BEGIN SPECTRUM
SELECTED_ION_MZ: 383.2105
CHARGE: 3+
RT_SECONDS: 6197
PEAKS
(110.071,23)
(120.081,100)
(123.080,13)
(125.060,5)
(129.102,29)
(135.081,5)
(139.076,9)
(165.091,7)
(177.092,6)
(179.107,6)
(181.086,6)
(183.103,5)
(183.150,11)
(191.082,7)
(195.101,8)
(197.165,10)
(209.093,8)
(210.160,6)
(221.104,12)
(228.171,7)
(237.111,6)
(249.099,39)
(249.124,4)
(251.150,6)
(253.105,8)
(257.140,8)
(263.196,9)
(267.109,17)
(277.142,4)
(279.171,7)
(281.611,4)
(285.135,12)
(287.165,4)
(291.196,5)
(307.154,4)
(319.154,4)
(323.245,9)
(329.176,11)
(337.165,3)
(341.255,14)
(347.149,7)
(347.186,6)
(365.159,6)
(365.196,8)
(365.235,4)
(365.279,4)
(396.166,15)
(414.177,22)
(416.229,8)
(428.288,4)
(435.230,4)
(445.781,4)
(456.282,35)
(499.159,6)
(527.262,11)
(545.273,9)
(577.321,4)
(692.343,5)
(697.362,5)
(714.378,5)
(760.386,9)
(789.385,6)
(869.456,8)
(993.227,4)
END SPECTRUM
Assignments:
279.171 → y2 +FL
416.229 → y3 +H
545.273 → y4 +E
692.343 → y5 +F
228.171 → b2 +KV
341.255 → b3 +L
456.282 → b4 +D
869.456 → b7 +FEH
435.230 → b7 2+
527.262 → y4-H2O
210.160 → b2-H2O
323.245 → b3-H2O
714.378 → b6-H2O
428.288 → a4
396.166 → internal-FEH-H2O
414.177 → internal-FEH
110.071 → immonium H
120.081 → immonium F
Candidate: KVLDFEHFL (0.99)
Modified residues: none; Formula: C56H82N12O14; Monoisotopic mass: 1146.6073 Da; Mass error: +2.0 ppm; Explained intensity: 44%; Bonds covered: 6 of 8; Source protein: Myosin light polypeptide 6 (MYL6, P60660); Location: 63-71; Order taken from the database: K1-V2, F8-L9

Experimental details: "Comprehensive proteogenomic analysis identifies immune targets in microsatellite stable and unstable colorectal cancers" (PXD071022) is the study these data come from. Sample organism: Homo sapiens. Recorded for this sample: material: primary tumor tissue (colon); clinical group: colorectal adenocarcinoma; extract: HLA class I peptides (W6/32 immunoprecipitation). No protease step here; the peptides were measured undigested. Mass spectrometer: Orbitrap Ascend.